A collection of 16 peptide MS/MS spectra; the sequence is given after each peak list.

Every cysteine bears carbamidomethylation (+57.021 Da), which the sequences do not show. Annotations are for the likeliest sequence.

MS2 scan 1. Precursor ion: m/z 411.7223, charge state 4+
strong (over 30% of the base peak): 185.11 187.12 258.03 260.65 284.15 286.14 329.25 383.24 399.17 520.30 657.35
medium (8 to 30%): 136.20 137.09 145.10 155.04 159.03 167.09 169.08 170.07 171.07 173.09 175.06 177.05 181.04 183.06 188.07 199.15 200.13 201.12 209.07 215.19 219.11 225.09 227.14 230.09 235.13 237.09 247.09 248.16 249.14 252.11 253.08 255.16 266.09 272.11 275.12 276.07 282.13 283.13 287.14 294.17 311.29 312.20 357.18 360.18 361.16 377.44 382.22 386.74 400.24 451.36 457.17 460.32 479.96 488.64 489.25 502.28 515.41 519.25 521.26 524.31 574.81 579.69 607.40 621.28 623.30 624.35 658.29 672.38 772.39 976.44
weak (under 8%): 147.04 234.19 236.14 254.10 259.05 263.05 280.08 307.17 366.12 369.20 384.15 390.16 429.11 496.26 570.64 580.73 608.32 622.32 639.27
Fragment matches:
ion	m/z
y4	520.30
b2	286.14
y1	185.11
y3	383.24
y5^2	329.25
y5	657.35
y4^2	260.65
a2	258.03
b3	399.17
y2	284.15
W immonium	159.03
y8^2	488.64
y6	772.39
y4+i	521.26
y9^2	524.31
y8	976.44
y5+i	658.29
y4-H2O	502.28
y1-H2O	167.09
y11^2	623.30
b3+i	400.24
y10^2	574.81
y7^2	460.32
y3+i	384.15
y5-H2O	639.27
b4	496.26
y3-NH3	366.12
y7^3	307.17
Plausible peptides:
  VWLPTAGFDHHVVR[Label:13C(6)15N(4)]: 0.99
Error: -0.4 ppm

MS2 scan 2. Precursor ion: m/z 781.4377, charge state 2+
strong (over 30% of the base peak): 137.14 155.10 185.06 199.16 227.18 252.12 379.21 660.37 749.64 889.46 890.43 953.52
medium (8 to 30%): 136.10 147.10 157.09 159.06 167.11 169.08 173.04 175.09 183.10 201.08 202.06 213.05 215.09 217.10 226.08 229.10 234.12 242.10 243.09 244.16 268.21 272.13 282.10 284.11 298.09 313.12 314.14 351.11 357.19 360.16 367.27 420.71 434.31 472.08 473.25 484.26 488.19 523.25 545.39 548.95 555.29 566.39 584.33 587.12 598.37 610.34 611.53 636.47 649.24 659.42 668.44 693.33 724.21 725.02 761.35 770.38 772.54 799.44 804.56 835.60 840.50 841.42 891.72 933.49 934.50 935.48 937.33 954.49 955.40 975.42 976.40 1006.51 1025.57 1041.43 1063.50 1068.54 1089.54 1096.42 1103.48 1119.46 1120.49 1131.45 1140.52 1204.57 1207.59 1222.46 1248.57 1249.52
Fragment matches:
ion	m/z
y1-H2O	137.14
a2	199.16
b2	227.18
y8	953.52
y1	155.10
y2	268.21
p-H2O^2	772.54
y8+i	954.49
y12^2	725.02
y10	1204.57
b7	835.60
b9	1096.42
y9	1089.54
y3	367.27
b4	473.25
Plausible peptides:
  ILMDK[Label:13C(6)15N(2)]PEM[Oxidation]NVVLK[Label:13C(6)15N(2)]: 0.99
Error: +1.2 ppm

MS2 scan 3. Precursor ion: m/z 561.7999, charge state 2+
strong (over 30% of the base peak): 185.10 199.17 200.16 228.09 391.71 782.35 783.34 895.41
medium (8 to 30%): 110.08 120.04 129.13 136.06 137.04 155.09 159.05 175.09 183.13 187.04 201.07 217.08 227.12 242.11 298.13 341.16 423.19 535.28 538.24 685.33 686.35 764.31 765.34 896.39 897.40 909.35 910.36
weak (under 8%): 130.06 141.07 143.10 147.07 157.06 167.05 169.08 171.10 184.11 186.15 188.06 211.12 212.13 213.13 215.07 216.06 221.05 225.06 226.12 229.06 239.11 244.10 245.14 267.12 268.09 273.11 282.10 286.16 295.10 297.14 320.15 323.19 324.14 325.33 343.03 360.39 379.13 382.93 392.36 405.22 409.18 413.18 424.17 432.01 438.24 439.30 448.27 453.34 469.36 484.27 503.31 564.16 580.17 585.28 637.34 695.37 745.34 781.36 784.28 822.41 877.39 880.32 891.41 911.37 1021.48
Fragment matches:
ion	m/z
a2	200.16
y6	782.35
b2	228.09
y1	185.10
y6^2	391.71
y7	895.41
y3	423.19
b3	341.16
y5	685.33
y7+i	896.39
F immonium	120.04
H immonium	110.08
y6-H2O	764.31
y4	538.24
b5	585.28
y2-H2O	268.09
b2-NH3	211.12
y2	286.16
b3-H2O	323.19
y3-H2O	405.22
y1-H2O	167.05
b4	438.24
y7-H2O	877.39
y3+i	424.17
Plausible peptides:
  NILPFDHTR[Label:13C(6)15N(4)]: 0.99
Error: -0.4 ppm

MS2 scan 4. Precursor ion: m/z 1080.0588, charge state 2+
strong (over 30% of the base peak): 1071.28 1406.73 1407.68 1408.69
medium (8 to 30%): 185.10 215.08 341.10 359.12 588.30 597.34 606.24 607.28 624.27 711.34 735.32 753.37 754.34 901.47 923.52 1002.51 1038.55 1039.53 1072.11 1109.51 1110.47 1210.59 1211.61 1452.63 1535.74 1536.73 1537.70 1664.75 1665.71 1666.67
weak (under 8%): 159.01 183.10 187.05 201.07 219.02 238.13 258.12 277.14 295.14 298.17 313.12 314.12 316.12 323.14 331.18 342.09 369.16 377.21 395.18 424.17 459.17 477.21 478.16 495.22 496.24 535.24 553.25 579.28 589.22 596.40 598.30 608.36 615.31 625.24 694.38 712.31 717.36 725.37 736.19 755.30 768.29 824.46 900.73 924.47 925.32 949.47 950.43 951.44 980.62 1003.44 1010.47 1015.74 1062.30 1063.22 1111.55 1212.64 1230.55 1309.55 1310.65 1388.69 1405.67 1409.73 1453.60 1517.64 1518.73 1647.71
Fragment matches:
ion	m/z
y13	1406.73
y13+i	1407.68
p-H2O^2	1071.28
y11	1210.59
b7	753.37
y14	1535.74
y15+i	1665.71
b6-H2O	606.24
y8	923.52
y14+i	1536.73
y15	1664.75
y11+i	1211.61
y5	597.34
y9	1038.55
b6	624.27
b7-H2O	735.32
b4-H2O	341.10
y1	185.10
y10	1109.51
y6	711.34
b7+i	754.34
y9+i	1039.53
b4	359.12
y16^2	901.47
y5-H2O	579.28
y7	824.46
y2	298.17
y8+i	924.47
b2	201.07
b6+i	625.24
y3	369.16
b5	495.22
y5+i	598.30
b5-H2O	477.21
y6+i	712.31
y14-NH3	1518.73
b9	949.47
b2-H2O	183.10
b3	258.12
y13-H2O	1388.69
a7	725.37
a4	331.18
y17^2	951.44
y15-NH3	1647.71
y6-NH3	694.38
b9+i	950.43
Plausible peptides:
  EAGTK[Label:13C(6)15N(2)]EEPVTADVINPMALR[Label:13C(6)15N(4)]: 0.99
Error: -1.3 ppm

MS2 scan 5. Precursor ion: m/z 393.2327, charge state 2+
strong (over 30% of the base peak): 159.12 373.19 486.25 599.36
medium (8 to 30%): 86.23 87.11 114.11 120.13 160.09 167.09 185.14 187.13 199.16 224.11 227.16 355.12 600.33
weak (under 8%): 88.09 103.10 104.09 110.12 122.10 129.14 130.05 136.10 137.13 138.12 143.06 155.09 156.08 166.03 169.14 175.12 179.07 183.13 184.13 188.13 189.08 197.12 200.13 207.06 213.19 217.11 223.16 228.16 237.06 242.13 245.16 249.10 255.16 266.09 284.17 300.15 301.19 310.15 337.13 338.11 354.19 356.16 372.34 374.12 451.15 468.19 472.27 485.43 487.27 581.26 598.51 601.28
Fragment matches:
ion	m/z
a2	159.12
y5	599.36
y4	486.25
y3	373.19
L/I immonium	86.23
b2	187.13
y1	185.14
y3-H2O	355.12
y2-H2O	224.11
y5+i	600.33
y1-H2O	167.09
y2	242.13
y4+i	487.27
M immonium	104.09
b3	300.15
b2-H2O	169.14
y3+i	374.12
Plausible peptides:
  SVLIMGR[Label:13C(6)15N(4)]: 0.99
Error: +0.5 ppm

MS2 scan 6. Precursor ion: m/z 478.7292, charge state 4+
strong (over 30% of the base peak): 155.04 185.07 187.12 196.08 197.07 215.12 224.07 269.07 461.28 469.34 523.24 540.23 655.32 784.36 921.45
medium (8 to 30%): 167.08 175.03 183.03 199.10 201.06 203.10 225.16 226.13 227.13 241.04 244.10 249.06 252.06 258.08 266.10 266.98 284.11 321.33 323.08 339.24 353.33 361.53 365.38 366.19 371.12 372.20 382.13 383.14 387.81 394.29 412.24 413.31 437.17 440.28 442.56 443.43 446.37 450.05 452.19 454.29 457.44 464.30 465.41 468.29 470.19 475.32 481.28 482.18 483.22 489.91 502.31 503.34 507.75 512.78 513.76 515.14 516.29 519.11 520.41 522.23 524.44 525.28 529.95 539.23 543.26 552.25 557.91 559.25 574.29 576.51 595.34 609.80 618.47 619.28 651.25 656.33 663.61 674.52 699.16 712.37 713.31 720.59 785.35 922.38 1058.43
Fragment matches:
ion	m/z
y1	185.07
y7^2	461.28
y6	784.36
y4	540.23
y7	921.45
y5	655.32
b2-H2O	224.07
y4-NH3	523.24
y9^2 or y14^3	595.34
y8^2	529.95
y8	1058.43
y1-H2O	167.08
y5+i	656.33
y3	412.24
y2	284.11
y4-H2O	522.23
y6+i	785.35
y7+i	922.38
Plausible peptides:
  QLVMNHMHHEDQQVR[Label:13C(6)15N(4)]: 0.99
Error: +0.5 ppm

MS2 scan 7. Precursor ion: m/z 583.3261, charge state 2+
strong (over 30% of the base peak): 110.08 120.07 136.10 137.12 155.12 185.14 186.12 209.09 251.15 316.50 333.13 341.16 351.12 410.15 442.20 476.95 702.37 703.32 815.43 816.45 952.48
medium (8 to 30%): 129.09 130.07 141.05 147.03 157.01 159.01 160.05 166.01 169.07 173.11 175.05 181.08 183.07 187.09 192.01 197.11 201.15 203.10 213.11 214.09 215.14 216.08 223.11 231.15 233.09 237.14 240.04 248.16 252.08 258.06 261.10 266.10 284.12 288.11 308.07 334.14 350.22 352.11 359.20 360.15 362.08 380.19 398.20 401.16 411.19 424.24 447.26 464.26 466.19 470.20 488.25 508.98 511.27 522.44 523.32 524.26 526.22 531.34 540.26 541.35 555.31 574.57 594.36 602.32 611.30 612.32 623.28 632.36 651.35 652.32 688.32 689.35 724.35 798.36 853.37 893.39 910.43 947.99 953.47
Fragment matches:
ion	m/z
H immonium	110.08
y8^2	476.95
y1-H2O	137.12
a2	186.12
y6	702.37
F immonium	120.07
y7	815.43
y1	155.12
b3	351.12
y8	952.48
b3-H2O	333.13
y4	442.20
y7+i	816.45
y6+i	703.32
y3	341.16
y5	555.31
y8+i	953.47
b4	464.26
y2-H2O	266.10
b5	611.30
b3+i	352.11
y4-H2O	424.24
y2	284.12
b6	724.35
b2-NH3	197.11
b4-NH3	447.26
b2	214.09
p-H2O^2	574.57
Plausible peptides:
  NVHLFITGEK[Label:13C(6)15N(2)]: 0.99
Error: -0.5 ppm

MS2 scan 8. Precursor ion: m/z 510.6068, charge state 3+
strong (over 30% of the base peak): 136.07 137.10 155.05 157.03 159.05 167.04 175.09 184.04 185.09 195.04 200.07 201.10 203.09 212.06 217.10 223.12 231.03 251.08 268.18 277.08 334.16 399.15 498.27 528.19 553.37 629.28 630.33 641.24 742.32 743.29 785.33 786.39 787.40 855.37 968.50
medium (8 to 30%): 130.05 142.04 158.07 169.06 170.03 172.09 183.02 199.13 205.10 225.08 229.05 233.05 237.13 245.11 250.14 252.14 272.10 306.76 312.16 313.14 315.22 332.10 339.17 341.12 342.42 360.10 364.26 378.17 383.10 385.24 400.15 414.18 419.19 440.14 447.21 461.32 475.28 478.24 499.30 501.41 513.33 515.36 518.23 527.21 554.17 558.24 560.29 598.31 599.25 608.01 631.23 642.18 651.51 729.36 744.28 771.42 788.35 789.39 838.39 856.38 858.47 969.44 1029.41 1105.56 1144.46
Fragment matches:
ion	m/z
y2	268.18
y6	742.32
y1-H2O	137.10
y1	155.05
y9^2	553.37
y7	855.37
y5	641.24
a2	201.10
y6+i	743.29
y8	968.50
y7+i	856.38
b2	229.05
y3	383.10
y11^2	651.51
y2-H2O	250.14
y7-NH3	838.39
y9	1105.56
y5+i	642.18
Plausible peptides:
  NNPVHLITEEDLK[Label:13C(6)15N(2)]: 0.99
Error: +0.6 ppm

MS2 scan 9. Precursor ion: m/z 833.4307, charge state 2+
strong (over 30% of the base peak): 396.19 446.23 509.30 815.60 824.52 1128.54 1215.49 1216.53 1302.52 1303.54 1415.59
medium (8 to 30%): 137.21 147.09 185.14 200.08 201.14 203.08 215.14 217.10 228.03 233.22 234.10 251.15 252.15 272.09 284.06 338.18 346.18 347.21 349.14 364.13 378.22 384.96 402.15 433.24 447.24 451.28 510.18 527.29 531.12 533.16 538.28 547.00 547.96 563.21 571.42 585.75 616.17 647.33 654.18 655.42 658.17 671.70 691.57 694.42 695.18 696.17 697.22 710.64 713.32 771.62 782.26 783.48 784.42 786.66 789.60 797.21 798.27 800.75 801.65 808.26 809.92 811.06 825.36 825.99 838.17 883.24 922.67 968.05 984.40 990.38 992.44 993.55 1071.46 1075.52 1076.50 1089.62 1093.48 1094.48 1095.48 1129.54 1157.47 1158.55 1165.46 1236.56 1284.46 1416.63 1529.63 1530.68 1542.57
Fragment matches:
ion	m/z
y13	1302.52
y4	509.30
y12	1215.49
p-H2O^2	824.52
y11	1128.54
y14	1415.59
y3	396.19
y13+i	1303.54
y12+i	1216.53
y11+i	1129.54
y7	782.26
y14+i	1416.63
y9	984.40
b5	538.28
b2-NH3	234.10
b3	364.13
y15	1529.63
b3-H2O	346.18
b12	1157.47
b2	251.15
y10	1071.46
y1	185.14
y8	883.24
y3-H2O	378.22
b12+i	1158.55
b4	451.28
b2-H2O	233.22
Plausible peptides:
  K[Label:13C(6)15N(2)]NISSGSTTSADLPNR[Label:13C(6)15N(4)]: 0.99
Error: +1.2 ppm

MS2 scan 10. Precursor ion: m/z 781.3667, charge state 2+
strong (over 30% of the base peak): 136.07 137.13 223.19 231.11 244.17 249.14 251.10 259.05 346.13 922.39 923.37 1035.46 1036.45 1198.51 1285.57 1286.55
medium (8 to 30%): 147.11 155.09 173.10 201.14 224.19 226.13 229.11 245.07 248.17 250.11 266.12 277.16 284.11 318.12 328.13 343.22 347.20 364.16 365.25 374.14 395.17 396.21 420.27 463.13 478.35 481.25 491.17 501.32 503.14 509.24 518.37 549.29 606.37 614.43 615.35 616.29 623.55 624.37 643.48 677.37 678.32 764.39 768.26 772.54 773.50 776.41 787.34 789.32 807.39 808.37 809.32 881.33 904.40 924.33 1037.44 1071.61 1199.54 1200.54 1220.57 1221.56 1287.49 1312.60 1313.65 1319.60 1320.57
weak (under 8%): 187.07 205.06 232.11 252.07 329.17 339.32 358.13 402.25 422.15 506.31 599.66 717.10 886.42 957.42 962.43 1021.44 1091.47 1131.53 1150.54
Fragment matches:
ion	m/z
a2	249.14
Y immonium	136.07
y7	922.39
y8	1035.46
b3-H2O	346.13
y10	1285.57
y8+i	1036.45
y7+i	923.37
b2-H2O	259.05
y9	1198.51
y10+i	1286.55
y6	807.39
b2	277.16
y3	420.27
y9+i	1199.54
b3	364.16
y5	678.32
y1	155.09
y4	549.29
y2-H2O	266.12
y10^2	643.48
y6+i	808.37
p-H2O^2	772.54
b4-H2O or y8-H2O^2	509.24
y2	284.11
y8^2	518.37
y6-H2O	789.32
y7-H2O	904.40
y11^2	717.10
y9^2	599.66
y3-H2O	402.25
Plausible peptides:
  EFSYLDEEEK[Label:13C(6)15N(2)]EK[Label:13C(6)15N(2)]: 0.99
Error: +1.4 ppm

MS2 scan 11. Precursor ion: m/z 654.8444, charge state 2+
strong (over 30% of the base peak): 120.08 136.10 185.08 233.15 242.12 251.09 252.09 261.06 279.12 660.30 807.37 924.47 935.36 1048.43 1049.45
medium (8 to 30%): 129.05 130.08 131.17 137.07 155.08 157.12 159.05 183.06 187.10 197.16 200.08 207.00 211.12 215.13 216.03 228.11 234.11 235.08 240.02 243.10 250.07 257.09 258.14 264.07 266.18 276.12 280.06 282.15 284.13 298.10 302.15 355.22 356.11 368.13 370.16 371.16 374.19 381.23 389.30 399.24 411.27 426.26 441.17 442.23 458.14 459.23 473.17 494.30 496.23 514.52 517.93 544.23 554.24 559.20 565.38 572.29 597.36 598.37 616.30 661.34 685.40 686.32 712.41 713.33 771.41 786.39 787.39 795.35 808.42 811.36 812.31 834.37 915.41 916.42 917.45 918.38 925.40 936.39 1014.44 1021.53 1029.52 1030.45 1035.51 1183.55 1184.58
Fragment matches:
ion	m/z
y7	807.37
a2	233.15
F immonium	120.08
b2	261.06
y9	1048.43
y1	185.08
y8	935.36
y6	660.30
y9+i	1049.45
y4	458.14
y7+i	808.42
y4-NH3	441.17
y5	559.20
y8+i	936.39
y6+i	661.34
b3-H2O	356.11
b3	374.19
b7-NH3	834.37
Plausible peptides:
  LFLQFTTGTDR[Label:13C(6)15N(4)]: 0.99
Error: -0.5 ppm

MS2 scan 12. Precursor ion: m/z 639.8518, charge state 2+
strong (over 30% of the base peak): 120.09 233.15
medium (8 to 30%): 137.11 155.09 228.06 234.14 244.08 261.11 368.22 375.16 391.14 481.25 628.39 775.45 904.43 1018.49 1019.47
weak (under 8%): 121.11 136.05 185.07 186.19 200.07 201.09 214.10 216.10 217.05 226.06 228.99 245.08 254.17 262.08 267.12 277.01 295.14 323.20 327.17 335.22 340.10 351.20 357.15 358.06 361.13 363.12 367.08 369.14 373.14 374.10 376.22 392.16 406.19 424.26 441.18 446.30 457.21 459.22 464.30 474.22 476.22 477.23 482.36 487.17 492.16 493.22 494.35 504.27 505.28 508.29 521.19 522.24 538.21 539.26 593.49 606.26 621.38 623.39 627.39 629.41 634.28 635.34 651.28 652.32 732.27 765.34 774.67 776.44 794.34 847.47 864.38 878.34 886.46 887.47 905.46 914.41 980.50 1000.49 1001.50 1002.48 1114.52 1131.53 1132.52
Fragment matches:
ion	m/z
a2	233.15
y8	1018.49
y6	775.45
y5	628.39
y3	368.22
y8+i	1019.47
y4	481.25
b2	261.11
b3	375.16
b2-NH3	244.08
y7	904.43
y1-H2O	137.11
y1	155.09
y8-NH3	1001.50
y2	254.17
y6+i	776.44
y3-NH3	351.20
y7+i	905.46
y5+i	629.41
y9	1131.53
y8-NH3+i	1002.48
b4	504.27
b3+i	376.22
b5	651.28
y9+i	1132.52
y7-H2O	886.46
b5-NH3	634.28
y4+i	482.36
b3-H2O	357.15
y3+i	369.14
b4-NH3	487.17
y4-NH3	464.30
b5-NH3+i	635.34
Plausible peptides:
  FLNEFFLNVK[Label:13C(6)15N(2)]: 0.99
Error: -0.7 ppm

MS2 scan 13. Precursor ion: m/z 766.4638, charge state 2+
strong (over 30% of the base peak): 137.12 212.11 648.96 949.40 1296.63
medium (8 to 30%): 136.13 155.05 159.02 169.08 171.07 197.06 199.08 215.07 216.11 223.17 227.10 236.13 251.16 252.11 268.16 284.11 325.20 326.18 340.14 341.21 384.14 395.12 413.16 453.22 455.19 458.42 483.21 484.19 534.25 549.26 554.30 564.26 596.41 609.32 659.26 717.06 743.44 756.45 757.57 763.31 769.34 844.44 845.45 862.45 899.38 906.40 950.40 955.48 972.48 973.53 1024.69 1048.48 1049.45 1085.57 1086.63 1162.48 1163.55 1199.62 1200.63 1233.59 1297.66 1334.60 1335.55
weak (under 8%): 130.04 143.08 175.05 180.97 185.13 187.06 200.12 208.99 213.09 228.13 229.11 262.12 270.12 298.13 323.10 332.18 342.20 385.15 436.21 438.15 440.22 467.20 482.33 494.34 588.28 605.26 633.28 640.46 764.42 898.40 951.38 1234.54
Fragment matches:
ion	m/z
y1-H2O	137.12
y11^2	648.96
y11	1296.63
y7	844.44
y11+i	1297.66
y9	1085.57
y1	155.05
y2	268.16
y12^2	717.06
y8	972.48
y10	1199.62
y7+i	845.45
y6	743.44
y8-NH3	955.48
y9+i	1086.63
y2-NH3	251.16
y8+i	973.53
y10+i	1200.63
y5	596.41
b2	236.13
y4	482.33
Plausible peptides:
  VK[Label:13C(6)15N(2)]PNLQTFNTILK[Label:13C(6)15N(2)]: 0.99
Error: +1.7 ppm

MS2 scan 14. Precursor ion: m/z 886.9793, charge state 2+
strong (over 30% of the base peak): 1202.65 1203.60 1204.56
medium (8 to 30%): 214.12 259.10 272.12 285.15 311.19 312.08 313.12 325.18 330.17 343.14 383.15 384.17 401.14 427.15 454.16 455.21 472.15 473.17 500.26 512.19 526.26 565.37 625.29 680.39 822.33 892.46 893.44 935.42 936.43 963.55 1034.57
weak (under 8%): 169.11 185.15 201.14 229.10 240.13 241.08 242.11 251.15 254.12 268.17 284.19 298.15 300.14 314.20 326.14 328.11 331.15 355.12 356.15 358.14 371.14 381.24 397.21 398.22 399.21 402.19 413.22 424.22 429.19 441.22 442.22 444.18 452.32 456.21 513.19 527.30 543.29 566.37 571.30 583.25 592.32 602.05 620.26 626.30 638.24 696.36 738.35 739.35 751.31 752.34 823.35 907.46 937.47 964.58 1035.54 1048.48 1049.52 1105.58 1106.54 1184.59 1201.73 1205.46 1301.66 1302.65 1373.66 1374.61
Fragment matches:
ion	m/z
y12	1202.65
y12+i	1203.60
b4-H2O	383.15
b5	472.15
y8	892.46
b3-H2O	312.08
b3	330.17
b4	401.14
y8+i	893.44
b5-H2O	454.16
y5	565.37
b5+i	473.17
b2	259.10
y10	1034.57
y9	963.55
y6	680.39
a5	444.18
y9+i	964.58
y13	1301.66
b6	571.30
y13+i	1302.65
y2-NH3	251.15
y4	452.32
y10+i	1035.54
y11	1105.58
b4+i	402.19
y3	381.24
a6	543.29
y2	268.17
y11+i	1106.54
y5+i	566.37
y12-H2O	1184.59
b8	739.35
Plausible peptides:
  EEAAAVPAAAPDDLALLK[Label:13C(6)15N(2)]: 0.99
Error: -0.4 ppm

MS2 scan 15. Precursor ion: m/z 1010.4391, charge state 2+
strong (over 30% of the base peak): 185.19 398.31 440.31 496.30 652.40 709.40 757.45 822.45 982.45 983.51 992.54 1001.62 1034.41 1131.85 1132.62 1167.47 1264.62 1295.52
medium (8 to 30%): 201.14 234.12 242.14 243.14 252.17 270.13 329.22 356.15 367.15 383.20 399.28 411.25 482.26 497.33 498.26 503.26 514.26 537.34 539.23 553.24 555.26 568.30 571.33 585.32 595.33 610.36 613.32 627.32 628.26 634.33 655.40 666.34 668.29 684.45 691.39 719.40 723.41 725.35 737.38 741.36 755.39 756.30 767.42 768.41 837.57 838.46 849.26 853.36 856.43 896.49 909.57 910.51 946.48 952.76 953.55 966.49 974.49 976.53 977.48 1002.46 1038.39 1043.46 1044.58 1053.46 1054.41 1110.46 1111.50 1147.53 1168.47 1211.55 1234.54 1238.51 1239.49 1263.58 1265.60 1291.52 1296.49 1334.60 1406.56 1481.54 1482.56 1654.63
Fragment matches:
ion	m/z
y8	982.45
y11	1167.47
y4	496.30
y13	1295.52
p-H2O^2	1001.62
b14	1264.62
y1	185.19
y8+i	983.51
y13+i	1296.49
y15	1481.54
y5	627.32
y15+i	1482.56
y11+i	1168.47
y12	1238.51
y9	1053.46
a6 or b13^2	568.30
y10	1110.46
b5	539.23
b12	1038.39
y12+i	1239.49
b3	367.15
b7	725.35
b2-H2O	234.12
b2	252.17
b9	853.36
y15^2	741.36
b14+i	1265.60
y5-NH3	610.36
y10+i	1111.50
y9+i	1054.41
Plausible peptides:
  DK[Label:13C(6)15N(2)]DGDGEGAGGAPEEMPVDR[Label:13C(6)15N(4)]: 0.99
Error: +1.5 ppm

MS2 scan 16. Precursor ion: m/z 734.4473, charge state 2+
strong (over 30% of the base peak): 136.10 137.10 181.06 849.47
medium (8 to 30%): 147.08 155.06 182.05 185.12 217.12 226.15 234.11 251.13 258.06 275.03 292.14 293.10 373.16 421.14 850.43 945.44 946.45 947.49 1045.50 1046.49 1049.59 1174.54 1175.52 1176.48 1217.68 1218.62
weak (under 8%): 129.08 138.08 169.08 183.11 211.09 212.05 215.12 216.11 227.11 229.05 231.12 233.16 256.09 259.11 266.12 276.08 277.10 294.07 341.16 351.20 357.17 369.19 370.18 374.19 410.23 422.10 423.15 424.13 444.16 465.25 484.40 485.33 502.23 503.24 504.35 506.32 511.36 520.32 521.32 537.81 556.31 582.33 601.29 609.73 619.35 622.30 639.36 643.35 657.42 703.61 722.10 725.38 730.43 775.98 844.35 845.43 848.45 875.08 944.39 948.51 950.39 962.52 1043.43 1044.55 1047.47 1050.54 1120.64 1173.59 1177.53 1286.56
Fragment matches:
ion	m/z
y8	849.47
y12	1217.68
y12+i	1218.62
y8+i	850.43
y10	1049.59
y1	155.06
b2	251.13
b2-NH3	234.11
y6	639.36
b6	619.35
b6-H2O	601.29
y9	962.52
y11	1120.64
b2-H2O	233.16
y10+i	1050.54
y6-NH3	622.30
y5-H2O	520.32
b5	506.32
y4	410.23
Plausible peptides:
  K[Label:13C(6)15N(2)]NPASLPLTQAALK[Label:13C(6)15N(2)]: 0.99
Error: +0.6 ppm

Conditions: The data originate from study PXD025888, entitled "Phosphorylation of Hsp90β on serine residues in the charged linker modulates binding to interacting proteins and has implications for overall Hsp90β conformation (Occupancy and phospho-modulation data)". Sample: Homo sapiens. Measurements were performed with Orbitrap Fusion as the instrument. The fragment scans are low resolution (about ±0.5 m/z).